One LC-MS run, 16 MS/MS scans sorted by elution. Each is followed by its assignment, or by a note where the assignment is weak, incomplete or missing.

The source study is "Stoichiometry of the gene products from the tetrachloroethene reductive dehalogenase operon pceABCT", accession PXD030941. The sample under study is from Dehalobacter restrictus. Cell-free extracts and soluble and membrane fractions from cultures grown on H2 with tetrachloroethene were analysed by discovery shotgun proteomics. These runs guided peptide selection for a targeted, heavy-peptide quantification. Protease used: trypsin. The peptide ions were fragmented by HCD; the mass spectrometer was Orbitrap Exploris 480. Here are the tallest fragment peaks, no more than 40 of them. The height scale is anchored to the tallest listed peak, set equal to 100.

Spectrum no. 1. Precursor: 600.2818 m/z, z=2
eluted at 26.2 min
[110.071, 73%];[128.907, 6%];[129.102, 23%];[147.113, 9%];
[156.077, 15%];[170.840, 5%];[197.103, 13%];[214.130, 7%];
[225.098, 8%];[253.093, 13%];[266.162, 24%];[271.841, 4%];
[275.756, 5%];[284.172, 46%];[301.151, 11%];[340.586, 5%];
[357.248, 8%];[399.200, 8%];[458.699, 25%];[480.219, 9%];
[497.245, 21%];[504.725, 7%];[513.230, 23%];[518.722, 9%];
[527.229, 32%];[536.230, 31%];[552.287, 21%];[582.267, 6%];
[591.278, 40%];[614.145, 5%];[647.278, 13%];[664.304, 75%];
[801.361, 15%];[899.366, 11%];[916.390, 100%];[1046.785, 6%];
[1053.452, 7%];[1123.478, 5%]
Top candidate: RFSASDHDHK, 0.90
Monoisotopic mass: 1198.5479 Da; Species: Dehalobacter restrictus; Precursor neutral mass: 1198.549 Da
Assigned peaks: imm H (110.07) | y1-H2O (129.10) | y1 (147.11) | DH-CO internal (225.10) | DH internal (253.09) | y2-H2O (266.16) | y2 (284.17) | y3 (399.20) | b8++ (458.70) | y9-H2O++ (513.23) | b9++ (527.23) | precursor-H2O++ (591.28) | b6-NH3 (647.28) | b6 (664.30) | b7 (801.36) | b8-NH3 (899.37) | b8 (916.39) | b9 (1053.45)

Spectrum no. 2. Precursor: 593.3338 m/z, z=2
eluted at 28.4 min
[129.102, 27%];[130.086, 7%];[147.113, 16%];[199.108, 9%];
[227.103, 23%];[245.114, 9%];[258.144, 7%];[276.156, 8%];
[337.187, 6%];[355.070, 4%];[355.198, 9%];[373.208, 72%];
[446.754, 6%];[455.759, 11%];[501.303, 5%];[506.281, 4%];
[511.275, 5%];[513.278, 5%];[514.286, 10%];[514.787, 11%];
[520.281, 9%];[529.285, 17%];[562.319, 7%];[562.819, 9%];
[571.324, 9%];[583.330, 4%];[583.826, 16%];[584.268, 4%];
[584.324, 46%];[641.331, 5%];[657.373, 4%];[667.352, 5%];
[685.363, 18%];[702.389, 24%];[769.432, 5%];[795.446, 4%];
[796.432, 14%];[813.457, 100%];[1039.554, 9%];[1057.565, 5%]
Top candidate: RENLATKPEK, 0.99
Monoisotopic mass: 1184.6513 Da; Species: Dehalobacter restrictus; Precursor neutral mass: 1184.653 Da
Assigned peaks: y1-H2O (129.10) | y1-NH3 (130.09) | y1 (147.11) | PE-CO internal (199.11) | PE internal (227.10) | y2-H2O (258.14) | y2 (276.16) | y3-H2O (355.20) | y3 (373.21) | b8-H2O++ (446.75) | b8++ (455.76) | y4 (501.30) | y9-H2O++ (506.28) | b9-H2O++ (511.28) | b4 (513.28) | b9++ (520.28) | a6 (657.37) | b6-H2O (667.35) | b6 (685.36) | b7-H2O (795.45) | b7-NH3 (796.43) | b7 (813.46) | b9 (1039.55)

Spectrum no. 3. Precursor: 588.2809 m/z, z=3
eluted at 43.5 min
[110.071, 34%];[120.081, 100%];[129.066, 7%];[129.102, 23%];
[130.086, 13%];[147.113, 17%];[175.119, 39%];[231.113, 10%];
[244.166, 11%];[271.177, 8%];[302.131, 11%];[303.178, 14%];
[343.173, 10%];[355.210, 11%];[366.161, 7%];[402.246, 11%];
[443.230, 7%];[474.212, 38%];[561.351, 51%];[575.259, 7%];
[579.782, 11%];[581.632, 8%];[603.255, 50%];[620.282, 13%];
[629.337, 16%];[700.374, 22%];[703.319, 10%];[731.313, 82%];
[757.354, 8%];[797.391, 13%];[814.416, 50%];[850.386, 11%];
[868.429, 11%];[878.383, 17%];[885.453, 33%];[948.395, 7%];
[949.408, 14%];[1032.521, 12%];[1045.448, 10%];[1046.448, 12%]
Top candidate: RDAMEQFANANRPDK, 0.99
Monoisotopic mass: 1761.8217 Da; Species: Dehalobacter restrictus; Precursor neutral mass: 1761.821 Da
Assigned peaks: imm F (120.08) | y1-H2O (129.10) | y1-NH3 (130.09) | y1 (147.11) | b5++ (302.13) | b3 (343.17) | b6++ (366.16) | y8++ (443.23) | b4 (474.21) | a5 (575.26) | b5 (603.26) | y5 (629.34) | y6 (700.37) | a6 (703.32) | b6 (731.31) | y7-NH3 (797.39) | y7 (814.42) | a7 (850.39) | y8-NH3 (868.43) | b7 (878.38) | y8 (885.45) | y9 (1032.52) | b9-H2O (1045.45) | b9-H2O M+1 (1046.45)

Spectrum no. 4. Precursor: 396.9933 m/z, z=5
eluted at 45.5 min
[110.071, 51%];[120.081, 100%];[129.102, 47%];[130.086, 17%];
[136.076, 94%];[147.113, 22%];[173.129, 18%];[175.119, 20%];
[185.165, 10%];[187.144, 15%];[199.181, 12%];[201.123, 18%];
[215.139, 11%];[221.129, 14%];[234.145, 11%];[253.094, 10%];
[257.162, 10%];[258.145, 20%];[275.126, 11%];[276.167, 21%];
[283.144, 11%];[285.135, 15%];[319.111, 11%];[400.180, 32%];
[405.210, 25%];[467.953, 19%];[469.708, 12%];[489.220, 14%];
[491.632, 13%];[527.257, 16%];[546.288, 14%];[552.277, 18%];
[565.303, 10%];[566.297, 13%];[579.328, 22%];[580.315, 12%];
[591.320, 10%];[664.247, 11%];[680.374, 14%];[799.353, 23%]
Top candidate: YFHHVDIIEYHHDQK, 0.60
Precursor neutral mass: 1979.930 Da
Assigned peaks: imm H (110.07) | imm F (120.08) | y1-H2O (129.10) | y1-NH3 (130.09) | imm Y (136.08) | y1 (147.11) | HD internal (253.09) | y2-H2O (257.16) | y2-NH3 (258.15) | HH internal (275.13) | a2 (283.14) | FH internal (285.14) | b6++ (400.18) | y7-H2O++ (469.71) | HHVD internal (489.22) | y4 (527.26) | b6 (799.35)

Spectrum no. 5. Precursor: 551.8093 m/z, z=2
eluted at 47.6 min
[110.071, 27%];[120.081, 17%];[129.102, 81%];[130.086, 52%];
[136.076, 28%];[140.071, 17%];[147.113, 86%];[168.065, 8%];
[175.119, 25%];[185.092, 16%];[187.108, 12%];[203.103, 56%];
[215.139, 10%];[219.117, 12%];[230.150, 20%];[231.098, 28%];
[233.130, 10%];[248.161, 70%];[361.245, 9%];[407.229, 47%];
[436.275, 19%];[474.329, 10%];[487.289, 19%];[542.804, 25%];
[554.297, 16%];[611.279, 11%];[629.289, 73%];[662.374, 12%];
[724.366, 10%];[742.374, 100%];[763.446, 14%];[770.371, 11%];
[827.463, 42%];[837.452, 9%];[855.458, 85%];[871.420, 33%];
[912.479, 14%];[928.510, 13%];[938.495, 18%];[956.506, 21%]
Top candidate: EIRDDLLTK, 0.99
Monoisotopic mass: 1101.6030 Da; Species: Dehalobacter restrictus; Precursor neutral mass: 1101.604 Da
Assigned peaks: y1-H2O (129.10) | y1-NH3 (130.09) | y1 (147.11) | a2 (215.14) | y2-H2O (230.15) | y2 (248.16) | y3 (361.25) | y4 (474.33) | y8++ (487.29) | precursor-H2O++ (542.80) | b5-H2O (611.28) | b5 (629.29) | b6-H2O (724.37) | b6 (742.37) | a7 (827.46) | b7-H2O (837.45) | b7 (855.46) | a8 (928.51) | b8-H2O (938.50) | b8 (956.51)

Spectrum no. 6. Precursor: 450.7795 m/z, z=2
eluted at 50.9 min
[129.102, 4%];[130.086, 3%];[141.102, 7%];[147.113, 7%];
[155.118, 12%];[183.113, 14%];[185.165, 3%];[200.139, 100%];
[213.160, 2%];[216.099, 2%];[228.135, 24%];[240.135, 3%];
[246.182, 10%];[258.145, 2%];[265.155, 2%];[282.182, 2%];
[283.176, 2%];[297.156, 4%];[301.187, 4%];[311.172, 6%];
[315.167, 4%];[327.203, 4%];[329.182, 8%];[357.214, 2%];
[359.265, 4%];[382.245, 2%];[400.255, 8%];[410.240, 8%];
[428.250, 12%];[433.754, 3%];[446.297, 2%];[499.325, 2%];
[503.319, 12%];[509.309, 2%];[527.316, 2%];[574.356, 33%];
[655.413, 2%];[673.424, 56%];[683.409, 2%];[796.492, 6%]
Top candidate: NIVAGSLVK, 0.99
Monoisotopic mass: 899.5440 Da; Species: Dehalobacter restrictus; Precursor neutral mass: 899.544 Da
Assigned peaks: y1-H2O (129.10) | y1-NH3 (130.09) | y1 (147.11) | IV-CO internal (185.17) | a2 (200.14) | IV internal (213.16) | AGS internal (216.10) | b2 (228.14) | GSL-H2O internal (240.14) | y2 (246.18) | GSL internal (258.15) | VAGS internal (315.17) | b3 (327.20) | AGSL internal (329.18) | GSLV internal (357.21) | y3 (359.27) | y4 (446.30) | y5 (503.32) | y6 (574.36) | y7-H2O (655.41) | y7 (673.42)

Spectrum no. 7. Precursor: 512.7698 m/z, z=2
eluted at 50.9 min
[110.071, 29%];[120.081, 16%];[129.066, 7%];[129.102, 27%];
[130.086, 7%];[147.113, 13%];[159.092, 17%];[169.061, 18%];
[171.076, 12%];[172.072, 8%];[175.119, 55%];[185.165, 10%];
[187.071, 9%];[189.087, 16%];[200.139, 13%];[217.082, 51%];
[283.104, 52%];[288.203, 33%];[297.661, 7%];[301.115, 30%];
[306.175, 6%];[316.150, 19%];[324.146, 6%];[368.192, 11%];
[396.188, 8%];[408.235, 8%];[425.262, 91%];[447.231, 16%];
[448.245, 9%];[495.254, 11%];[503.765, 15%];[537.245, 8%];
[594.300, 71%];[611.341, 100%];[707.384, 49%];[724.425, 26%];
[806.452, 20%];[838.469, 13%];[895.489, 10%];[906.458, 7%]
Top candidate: EGNLWHIR, 0.99
Monoisotopic mass: 1023.5250 Da; Species: Dehalobacter restrictus; Precursor neutral mass: 1023.525 Da
Assigned peaks: imm H (110.07) | imm W (159.09) | b2-H2O (169.06) | GN internal (172.07) | y1 (175.12) | b2 (187.07) | b3-H2O (283.10) | y2 (288.20) | y4-NH3++ (297.66) | b3 (301.12) | y4++ (306.18) | WH internal (324.15) | b4-H2O (396.19) | y3-NH3 (408.24) | y3 (425.26) | y7++ (448.25) | precursor-H2O++ (503.77) | y4 (611.34) | y5 (724.43) | y6 (838.47) | y7 (895.49)
Apparently also in the isolation window: TDVIFNASR (2+, m/z 511.77): b2 (217.08) | b3 (316.15) | y4 (447.23) | y5 (594.30) | y6 (707.38) | y7 (806.45)

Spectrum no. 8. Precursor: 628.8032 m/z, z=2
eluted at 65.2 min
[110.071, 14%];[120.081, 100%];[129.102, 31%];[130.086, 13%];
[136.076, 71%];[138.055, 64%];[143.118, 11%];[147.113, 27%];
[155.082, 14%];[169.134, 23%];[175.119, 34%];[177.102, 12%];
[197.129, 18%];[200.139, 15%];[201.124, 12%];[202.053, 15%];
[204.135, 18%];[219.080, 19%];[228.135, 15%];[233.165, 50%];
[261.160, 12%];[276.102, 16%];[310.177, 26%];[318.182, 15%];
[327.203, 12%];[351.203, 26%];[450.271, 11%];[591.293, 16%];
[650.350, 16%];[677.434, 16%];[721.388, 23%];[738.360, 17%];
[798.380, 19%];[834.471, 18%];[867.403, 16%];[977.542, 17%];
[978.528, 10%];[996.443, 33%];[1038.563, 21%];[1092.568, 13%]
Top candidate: FLEEFGMIDR, 0.99
Monoisotopic mass: 1255.5907 Da; Species: Dehalobacter restrictus; Precursor neutral mass: 1255.592 Da
Assigned peaks: imm F (120.08) | y1 (175.12) | a2 (233.17) | b2 (261.16) | y5 (591.29) | y6 (738.36) | y7 (867.40) | y8 (996.44)

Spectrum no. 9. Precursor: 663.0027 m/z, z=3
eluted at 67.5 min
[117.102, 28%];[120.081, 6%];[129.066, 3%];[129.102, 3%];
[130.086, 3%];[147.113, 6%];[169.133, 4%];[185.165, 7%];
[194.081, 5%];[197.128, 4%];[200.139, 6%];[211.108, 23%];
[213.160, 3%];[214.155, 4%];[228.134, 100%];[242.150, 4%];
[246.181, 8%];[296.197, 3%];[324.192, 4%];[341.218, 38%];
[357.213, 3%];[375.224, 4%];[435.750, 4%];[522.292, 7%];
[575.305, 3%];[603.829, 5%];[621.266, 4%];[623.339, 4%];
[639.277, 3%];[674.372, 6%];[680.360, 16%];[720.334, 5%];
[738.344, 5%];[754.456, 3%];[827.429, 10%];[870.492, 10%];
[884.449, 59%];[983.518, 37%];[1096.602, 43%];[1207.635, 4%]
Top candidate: GAEMANAVLMEPVVEAEVK, 0.90
Monoisotopic mass: 1985.9802 Da; Species: Dehalobacter restrictus; Precursor neutral mass: 1985.986 Da
Assigned peaks: b2 (129.07) | y1-H2O (129.10) | y1-NH3 (130.09) | y1 (147.11) | y2 (246.18) | y3-H2O (357.21) | y3 (375.22) | y8++ (435.75) | y5 (575.31) | y6 (674.37) | y8 (870.49)
Apparently also in the isolation window: VQLVGFGTFEVK (2+, m/z 662.37): b2 (228.13) | b3 (341.22) | y4 (522.29) | y5 (623.34) | y6 (680.36) | y7 (827.43) | y8 (884.45) | y9 (983.52) | y10 (1096.60)

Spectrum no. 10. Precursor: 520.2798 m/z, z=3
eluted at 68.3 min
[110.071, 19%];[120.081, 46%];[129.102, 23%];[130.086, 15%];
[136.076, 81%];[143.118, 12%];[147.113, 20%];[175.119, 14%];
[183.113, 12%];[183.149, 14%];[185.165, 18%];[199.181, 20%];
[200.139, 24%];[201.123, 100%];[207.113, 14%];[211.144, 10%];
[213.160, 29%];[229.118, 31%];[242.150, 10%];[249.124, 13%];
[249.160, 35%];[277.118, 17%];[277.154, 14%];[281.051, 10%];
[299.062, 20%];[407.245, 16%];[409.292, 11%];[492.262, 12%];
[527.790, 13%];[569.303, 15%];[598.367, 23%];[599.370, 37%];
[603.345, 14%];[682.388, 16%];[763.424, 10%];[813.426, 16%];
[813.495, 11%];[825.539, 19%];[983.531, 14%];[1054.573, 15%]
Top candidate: DLLYAGIMLHDVAK, 0.99
Monoisotopic mass: 1557.8225 Da; Species: Dehalobacter restrictus; Precursor neutral mass: 1557.818 Da
Assigned peaks: imm H (110.07) | y1-H2O (129.10) | y1-NH3 (130.09) | imm Y (136.08) | y1 (147.11) | y2-H2O (200.14) | a2 (201.12) | b2 (229.12) | AGI internal (242.15) | LY-CO internal (249.16) | LY internal (277.15) | y10++ (527.79) | y5 (569.30) | y6 (682.39) | y7 (813.43) | y9 (983.53) | y10 (1054.57)

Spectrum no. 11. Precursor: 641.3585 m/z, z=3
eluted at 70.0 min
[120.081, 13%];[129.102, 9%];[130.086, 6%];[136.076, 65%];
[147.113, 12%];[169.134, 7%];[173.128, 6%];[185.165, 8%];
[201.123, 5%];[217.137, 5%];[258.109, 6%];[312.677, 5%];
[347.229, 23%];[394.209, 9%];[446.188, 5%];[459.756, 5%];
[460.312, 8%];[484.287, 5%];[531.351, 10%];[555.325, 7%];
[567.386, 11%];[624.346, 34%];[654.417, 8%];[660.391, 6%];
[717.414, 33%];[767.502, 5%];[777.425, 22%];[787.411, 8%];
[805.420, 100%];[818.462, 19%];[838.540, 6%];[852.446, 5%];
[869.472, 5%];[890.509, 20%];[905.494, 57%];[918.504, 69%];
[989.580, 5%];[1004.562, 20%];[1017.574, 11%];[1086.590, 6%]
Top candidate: RVDIASYLVSTGEAISIK, 0.99
Monoisotopic mass: 1921.0520 Da; Species: Dehalobacter restrictus; Precursor neutral mass: 1921.054 Da
Assigned peaks: b2-NH3++ (120.08) | y1-H2O (129.10) | y1-NH3 (130.09) | imm Y (136.08) | y1 (147.11) | IS-CO internal (173.13) | IS internal (201.12) | GEA internal (258.11) | b6-H2O++ (312.68) | y3 (347.23) | b7-H2O++ (394.21) | b8++ (459.76) | y4 (460.31) | b4 (484.29) | y5 (531.35) | b5 (555.33) | b6-H2O (624.35) | y6 (660.39) | y7 (717.41) | a7 (777.43) | b7-H2O (787.41) | b7 (805.42) | y8 (818.46) | a8 (890.51) | y9 (905.49) | b8 (918.50) | a9 (989.58) | y10 (1004.56) | b9 (1017.57) | b10-H2O (1086.59)
Apparently also in the isolation window: LMSLAISPPIIK (2+, m/z 641.89): y5 (567.39) | y6 (654.42) | y7 (767.50) | y8 (838.54)

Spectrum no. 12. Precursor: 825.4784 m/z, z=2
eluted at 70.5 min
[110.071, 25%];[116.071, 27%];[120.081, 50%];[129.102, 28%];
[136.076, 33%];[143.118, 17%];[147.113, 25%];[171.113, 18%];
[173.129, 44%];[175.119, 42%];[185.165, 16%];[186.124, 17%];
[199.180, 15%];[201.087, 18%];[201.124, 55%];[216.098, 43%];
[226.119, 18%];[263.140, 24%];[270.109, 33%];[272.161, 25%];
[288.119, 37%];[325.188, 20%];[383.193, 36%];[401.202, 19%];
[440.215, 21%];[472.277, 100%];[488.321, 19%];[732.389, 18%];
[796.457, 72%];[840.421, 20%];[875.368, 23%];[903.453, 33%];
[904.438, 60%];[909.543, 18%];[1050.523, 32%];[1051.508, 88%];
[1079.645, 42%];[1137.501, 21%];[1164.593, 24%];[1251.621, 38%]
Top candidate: ESALGIGLLPQVPVEK, 0.90
Monoisotopic mass: 1648.9400 Da; Species: Dehalobacter restrictus; Precursor neutral mass: 1648.942 Da
Assigned peaks: y1-H2O (129.10) | y1 (147.11) | b3-H2O (270.11) | SAL internal (272.16) | b3 (288.12) | PQV internal (325.19) | b4-H2O (383.19) | b4 (401.20) | b5-H2O (440.22) | y4 (472.28) | y7 (796.46) | y8 (909.54) | y10 (1079.65)

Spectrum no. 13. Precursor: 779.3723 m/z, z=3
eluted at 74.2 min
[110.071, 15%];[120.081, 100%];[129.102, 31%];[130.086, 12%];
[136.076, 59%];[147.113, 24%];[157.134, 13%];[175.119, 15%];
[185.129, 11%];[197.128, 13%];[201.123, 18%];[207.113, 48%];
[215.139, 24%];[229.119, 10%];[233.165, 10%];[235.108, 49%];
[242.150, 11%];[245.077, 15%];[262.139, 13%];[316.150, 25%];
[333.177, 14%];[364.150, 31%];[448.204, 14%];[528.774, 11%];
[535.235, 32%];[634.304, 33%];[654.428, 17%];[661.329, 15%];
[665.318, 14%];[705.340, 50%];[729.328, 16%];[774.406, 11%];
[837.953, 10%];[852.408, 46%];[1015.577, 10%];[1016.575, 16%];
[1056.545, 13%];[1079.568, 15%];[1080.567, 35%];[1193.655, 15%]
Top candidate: LAFSM(ox)YPTSIDELFAVSDADK, 0.99
Monoisotopic mass: 2335.0930 Da; Species: Dehalobacter restrictus; Precursor neutral mass: 2335.095 Da
Assigned peaks: imm F (120.08) | y1-H2O (129.10) | y1-NH3 (130.09) | imm Y (136.08) | y1 (147.11) | a2 (157.13) | b2 (185.13) | SI internal (201.12) | FS-CO internal (207.11) | ID internal (229.12) | FS internal (235.11) | DE internal (245.08) | y2 (262.14) | y3-NH3 (316.15) | y3 (333.18) | y4 (448.20) | y5 (535.24) | y6 (634.30) | y7 (705.34) | b6 (729.33) | y8 (852.41)

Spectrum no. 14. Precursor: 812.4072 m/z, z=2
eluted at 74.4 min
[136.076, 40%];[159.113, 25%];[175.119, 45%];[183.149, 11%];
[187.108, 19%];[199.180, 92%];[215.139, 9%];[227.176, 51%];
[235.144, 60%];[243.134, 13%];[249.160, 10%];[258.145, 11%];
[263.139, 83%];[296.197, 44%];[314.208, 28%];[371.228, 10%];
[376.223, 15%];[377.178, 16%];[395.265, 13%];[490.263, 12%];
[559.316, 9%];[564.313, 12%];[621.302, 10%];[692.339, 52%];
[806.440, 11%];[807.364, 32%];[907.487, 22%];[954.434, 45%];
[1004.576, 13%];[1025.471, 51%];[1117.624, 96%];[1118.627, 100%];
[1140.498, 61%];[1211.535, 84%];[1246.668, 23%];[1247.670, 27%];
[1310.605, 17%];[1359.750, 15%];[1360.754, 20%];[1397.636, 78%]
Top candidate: IISVADAFDAMISDR, 0.99
Monoisotopic mass: 1622.7974 Da; Species: Dehalobacter restrictus; Precursor neutral mass: 1622.800 Da
Assigned peaks: SV-CO internal (159.11) | y1 (175.12) | SV internal (187.11) | a2 (199.18) | b2 (227.18) | SVA internal (258.15) | b3-H2O (296.20) | b3 (314.21) | ISVA internal (371.23) | y3 (377.18) | b4-H2O (395.27) | y4 (490.26) | y5 (621.30) | y6 (692.34) | y7 (807.36) | y8 (954.43) | y9 (1025.47) | y10 (1140.50) | y11 (1211.54) | y12 (1310.61) | y13 (1397.64)
Apparently also in the isolation window: VYIEPLTLEFLER (2+, m/z 811.45): b2 (263.14) | b3 (376.22) | y4 (564.31) | y6 (806.44) | y7 (907.49) | y9 (1117.62) | y10 (1246.67) | y11 (1359.75)

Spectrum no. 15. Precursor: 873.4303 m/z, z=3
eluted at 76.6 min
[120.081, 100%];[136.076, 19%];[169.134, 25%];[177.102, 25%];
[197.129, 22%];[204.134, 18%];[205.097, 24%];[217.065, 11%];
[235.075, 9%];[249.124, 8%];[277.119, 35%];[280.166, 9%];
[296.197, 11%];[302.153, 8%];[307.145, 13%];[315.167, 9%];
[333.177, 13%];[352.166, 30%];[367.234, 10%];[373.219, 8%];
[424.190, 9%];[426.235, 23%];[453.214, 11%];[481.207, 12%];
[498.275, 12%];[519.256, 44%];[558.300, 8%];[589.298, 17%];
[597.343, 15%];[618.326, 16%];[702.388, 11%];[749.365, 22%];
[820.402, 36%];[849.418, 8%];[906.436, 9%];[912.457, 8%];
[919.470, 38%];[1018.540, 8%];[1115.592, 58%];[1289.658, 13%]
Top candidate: GFFEPTVQYIM(ox)SSPVVAMVWEGK, 0.99
Monoisotopic mass: 2617.2597 Da; Species: Dehalobacter restrictus; Precursor neutral mass: 2617.269 Da
Assigned peaks: imm F (120.08) | imm Y (136.08) | PV-CO internal (169.13) | a2 (177.10) | PV internal (197.13) | y2 (204.13) | b2 (205.10) | M(ox)S-H2O internal (217.07) | M(ox)S internal (235.08) | FE-CO internal (249.12) | FE internal (277.12) | PVV internal (296.20) | VAM internal (302.15) | y3-H2O (315.17) | y3 (333.18) | b3 (352.17) | PVVA internal (367.23) | FFE internal (424.19) | PTVQ internal (426.24) | a4 (453.21) | b4 (481.21) | PVVAM internal (498.28) | y4 (519.26) | y10++ (558.30) | PTVQY internal (589.30) | PVVAMV internal (597.34) | y5 (618.33) | y6 (749.37) | y7 (820.40) | b8 (906.44) | y8 (919.47) | y9 (1018.54) | y10 (1115.59) | y12 (1289.66)

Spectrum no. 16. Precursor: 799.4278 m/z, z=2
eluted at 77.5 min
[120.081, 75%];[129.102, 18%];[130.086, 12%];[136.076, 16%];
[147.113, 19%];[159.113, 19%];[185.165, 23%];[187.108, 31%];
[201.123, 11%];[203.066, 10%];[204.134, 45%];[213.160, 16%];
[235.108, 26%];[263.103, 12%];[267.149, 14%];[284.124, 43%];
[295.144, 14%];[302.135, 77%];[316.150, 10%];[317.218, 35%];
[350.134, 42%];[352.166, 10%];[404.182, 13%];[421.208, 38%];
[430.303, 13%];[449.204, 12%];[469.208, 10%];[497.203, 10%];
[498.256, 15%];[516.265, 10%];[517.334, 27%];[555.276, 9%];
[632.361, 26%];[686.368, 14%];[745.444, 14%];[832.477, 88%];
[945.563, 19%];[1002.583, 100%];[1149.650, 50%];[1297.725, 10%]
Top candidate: VSDFFGISLDSLLGK, 0.99
Monoisotopic mass: 1596.8399 Da; Species: Dehalobacter restrictus; Precursor neutral mass: 1596.841 Da
Assigned peaks: imm F (120.08) | y1-H2O (129.10) | y1-NH3 (130.09) | y1 (147.11) | a2 (159.11) | b2 (187.11) | IS internal (201.12) | SD internal (203.07) | y2 (204.13) | DF-CO internal (235.11) | DF internal (263.10) | FF-CO internal (267.15) | b3-H2O (284.12) | FF internal (295.14) | b3 (302.14) | SLD internal (316.15) | y3 (317.22) | SDF internal (350.13) | FFG internal (352.17) | a4 (421.21) | y4 (430.30) | b4 (449.20) | SDFF internal (497.20) | y5 (517.33) | y6 (632.36) | y7 (745.44) | y8 (832.48) | y9 (945.56) | y10 (1002.58) | y11 (1149.65)